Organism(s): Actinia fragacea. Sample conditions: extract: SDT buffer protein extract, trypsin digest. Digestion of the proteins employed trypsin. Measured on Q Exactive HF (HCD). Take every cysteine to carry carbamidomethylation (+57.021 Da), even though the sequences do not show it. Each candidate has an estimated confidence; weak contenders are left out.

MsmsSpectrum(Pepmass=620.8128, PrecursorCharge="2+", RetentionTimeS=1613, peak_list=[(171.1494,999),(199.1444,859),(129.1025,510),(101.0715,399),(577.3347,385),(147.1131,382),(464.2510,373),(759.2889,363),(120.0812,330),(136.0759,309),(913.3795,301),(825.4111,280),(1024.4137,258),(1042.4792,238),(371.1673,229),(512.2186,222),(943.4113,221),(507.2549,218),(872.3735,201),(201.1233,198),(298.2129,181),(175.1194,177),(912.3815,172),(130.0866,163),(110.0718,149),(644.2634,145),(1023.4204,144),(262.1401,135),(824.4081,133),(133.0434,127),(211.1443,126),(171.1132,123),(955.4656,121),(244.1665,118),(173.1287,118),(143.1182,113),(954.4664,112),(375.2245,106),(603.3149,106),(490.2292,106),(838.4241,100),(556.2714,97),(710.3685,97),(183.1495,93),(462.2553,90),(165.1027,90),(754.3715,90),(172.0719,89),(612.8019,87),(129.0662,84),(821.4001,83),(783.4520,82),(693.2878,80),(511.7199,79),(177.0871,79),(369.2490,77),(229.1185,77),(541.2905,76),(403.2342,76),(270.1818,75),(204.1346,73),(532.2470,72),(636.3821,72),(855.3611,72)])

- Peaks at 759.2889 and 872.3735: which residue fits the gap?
  That is a gap of 113.0846, so it matches leucine or isoleucine (L/I) (residue mass 113.0841).

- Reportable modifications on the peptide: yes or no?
  None.

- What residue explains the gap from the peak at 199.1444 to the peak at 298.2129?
  Peak-to-peak difference 99.0685; matches valine (V), residue mass 99.0684.

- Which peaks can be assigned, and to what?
  m/z 371.1673: y3
m/z 644.2634: y6
m/z 759.2889: y7
m/z 872.3735: y8
m/z 943.4113: y9
m/z 1042.4792: y10
m/z 199.1444: b2
m/z 298.2129: b3
m/z 369.2490: b4
m/z 129.0662: y1-H2O
m/z 171.1494: a2
m/z 270.1818: int. VVA
m/z 101.0715: immonium Q
m/z 110.0718: immonium H

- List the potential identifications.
  VVVAIDGSEHSQ [0.99]

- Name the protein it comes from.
  Uncharacterized protein LOC116289179 (LOC116289179, A0A6P8H6A1, Actinia tenebrosa), residues 12 to 23.

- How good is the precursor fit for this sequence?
  Compared with the calculated m/z (620.8120), the error amounts to +1.2 ppm.

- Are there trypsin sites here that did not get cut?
  Count: 0.